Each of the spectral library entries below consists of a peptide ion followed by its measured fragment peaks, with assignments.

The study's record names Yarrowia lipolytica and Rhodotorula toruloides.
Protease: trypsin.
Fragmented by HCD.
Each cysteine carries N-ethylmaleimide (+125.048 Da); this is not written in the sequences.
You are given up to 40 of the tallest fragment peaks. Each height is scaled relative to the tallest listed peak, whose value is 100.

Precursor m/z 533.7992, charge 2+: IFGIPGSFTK
(120.080,11.4) (imm F)
(143.117,2.1)
(178.319,1.0)
(205.097,1.4) (FG internal)
(233.164,35.2) (a2)
(242.113,1.4) (PGS internal)
(248.160,1.4) (y2)
(261.159,20.4) (b2)
(290.186,1.6) (a3)
(318.181,37.0) (b3)
(318.671,2.1) (y6(2+))
(361.187,1.7)
(389.182,2.2) (PGSF internal)
(395.228,2.0) (y3)
(403.270,15.6) (a4)
(431.265,3.1) (b4)
(472.219,2.7)
(482.259,1.7) (y4)
(490.230,2.2) (PGSFT internal)
(508.240,1.8)
(539.282,2.2) (y5)
(618.324,5.9) (y6-18)
(636.334,100.0) (y6)
(749.419,2.8) (y7)
(806.439,51.7) (y8)
(953.506,19.5) (y9)
Posterior probability: 99%

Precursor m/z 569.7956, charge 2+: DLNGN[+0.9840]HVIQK
(110.071,5.7) (imm H)
(129.102,11.5) (y1-18)
(130.086,7.8) (y1-17)
(147.112,14.0) (y1)
(189.087,6.1)
(201.123,100.0) (a2)
(229.118,21.4) (b2)
(257.161,7.0) (y2-18)
(258.145,13.2) (y2-17)
(275.172,12.0) (y2)
(373.172,6.1)
(388.257,19.6) (y3)
(447.230,18.5) (y8-17(2+))
(455.744,34.4) (y8(2+))
(466.262,5.1)
(475.266,6.4)
(487.328,11.5) (y4)
(503.778,5.8) (y9-17(2+))
(512.287,7.8) (y9(2+))
(517.771,11.3)
(523.228,5.6)
(551.291,7.6)
(552.283,5.6)
(555.338,10.4)
(560.301,20.8)
(560.796,16.1) (p-18(2+))
(561.288,15.6) (p-17(2+))
(624.387,17.0) (y5)
(636.314,7.7)
(652.276,12.0) (b6)
(739.419,13.3) (y6)
(751.345,11.4) (b7)
(796.439,36.9) (y7)
(848.480,6.9)
(864.431,11.8) (b8)
(892.475,5.0)
(893.455,9.3) (y8-17)
(910.484,50.2) (y8)
(949.525,9.2)
(992.492,7.0) (b9)
Posterior probability: 98%

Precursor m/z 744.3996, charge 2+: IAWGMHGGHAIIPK
(129.102,6.9) (y1-18)
(147.112,9.2) (y1)
(159.091,9.0) (imm W)
(178.312,5.3)
(226.155,13.9) (y2-18)
(244.165,100.0) (y2)
(244.194,3.7)
(261.160,5.0)
(357.250,13.8) (y3)
(428.229,3.9) (b4)
(474.219,7.0) (b9(2+))
(495.739,3.9)
(509.737,23.9) (b10(2+))
(541.251,5.8)
(549.320,3.5)
(552.283,10.0)
(559.295,4.8) (y11(2+))
(566.281,22.9) (b11(2+))
(614.784,4.5)
(622.820,11.1) (b12(2+))
(652.340,26.4) (y12(2+))
(668.333,3.6) (a6)
(686.369,5.8)
(687.858,7.6) (y13(2+))
(696.332,6.3) (b6)
(735.399,5.9) (p-18(2+))
(761.359,3.3)
(792.469,8.4) (y8)
(868.475,8.3)
(929.532,11.3) (y9)
(947.428,7.7) (b9)
(1018.467,14.0) (b10)
(1060.519,8.5)
(1081.490,7.9)
(1103.553,4.5) (a11)
(1117.590,8.2) (y11)
(1131.550,39.0) (b11)
(1216.646,4.6) (a12)
(1226.605,3.6)
(1244.635,95.6) (b12)
Posterior probability: 99%

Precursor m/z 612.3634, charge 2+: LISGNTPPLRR
(153.084,12.2)
(153.100,9.4)
(175.118,74.9) (y1)
(185.164,9.8)
(199.179,88.8) (a2)
(227.174,32.5) (b2)
(314.205,9.4) (b3)
(319.707,15.3) (y5(2+))
(360.151,9.1) (SGNT internal)
(455.764,13.8) (y8(2+))
(464.298,8.8) (PPLR internal)
(473.234,7.1)
(481.760,8.0)
(485.271,7.5) (b5)
(490.765,10.4) (y9-17(2+))
(499.279,66.9) (y9(2+))
(503.298,8.0)
(555.820,24.1) (y10(2+))
(578.375,7.3)
(583.834,9.5)
(586.319,15.2) (b6)
(590.350,89.2)
(594.844,28.4)
(595.335,6.9)
(597.360,8.9)
(603.358,100.0) (p-18(2+))
(603.851,75.6) (p-17(2+))
(621.381,65.2) (y5-17)
(638.408,51.1) (y5)
(722.430,10.5) (y6-17)
(739.460,9.4) (y6)
(823.434,13.5)
(841.454,10.9)
(893.493,19.1)
(937.524,7.9)
(980.525,89.8) (y9-17)
(997.549,47.6) (y9)
(1021.615,8.6) (a10)
(1049.606,75.3) (b10)
(1067.617,39.5)
Posterior probability: 98%

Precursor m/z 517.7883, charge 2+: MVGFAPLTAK
(120.080,2.2) (imm F)
(129.101,9.2) (y1-18)
(136.075,17.2)
(147.112,5.2) (y1)
(158.099,10.4)
(203.120,52.6) (a2)
(207.112,8.5)
(226.118,5.7)
(231.115,12.1) (b2)
(235.107,5.3)
(240.097,3.9)
(241.081,1.6)
(244.128,3.7)
(258.108,4.1)
(261.155,24.4)
(288.137,3.5) (b3)
(312.192,1.8) (PLT internal)
(317.218,2.2)
(319.197,3.5) (y3)
(327.144,4.6)
(354.140,2.6)
(355.134,6.3)
(372.151,8.0)
(390.198,1.9)
(457.260,2.1)
(482.236,6.2)
(483.218,5.5)
(484.204,2.9)
(490.207,2.0)
(500.246,75.9)
(501.230,100.0)
(529.334,13.8) (y5)
(559.343,3.0)
(600.371,7.7) (y6)
(688.387,4.9)
(747.438,3.9) (y7)
(801.471,14.0)
(804.461,59.3) (y8)
(872.508,6.0)
(903.530,8.6) (y9)
Posterior probability: 99%

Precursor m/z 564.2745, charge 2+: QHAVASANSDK
(110.071,8.2) (imm H)
(117.245,4.2)
(122.646,4.1)
(129.101,5.5) (y1-18)
(129.156,4.1)
(147.112,7.9) (y1)
(147.207,5.4)
(148.205,7.6)
(148.214,16.1)
(148.226,26.6)
(148.236,7.0)
(178.316,13.6)
(189.565,5.4)
(221.103,13.6)
(248.113,14.3) (b2-18)
(249.098,27.8) (b2-17)
(263.086,10.2)
(266.124,9.3) (b2)
(320.135,25.5) (b3-17)
(360.834,6.0)
(419.200,14.4) (b4-17)
(490.242,8.2) (b5-17)
(536.339,6.7)
(546.752,9.0)
(555.270,100.0) (p-18(2+))
(555.763,50.6) (p-17(2+))
(621.281,11.3) (y6)
(692.322,32.7) (y7)
(727.852,8.2)
(791.389,27.5) (y8)
(862.426,55.4) (y9)
Posterior probability: 99%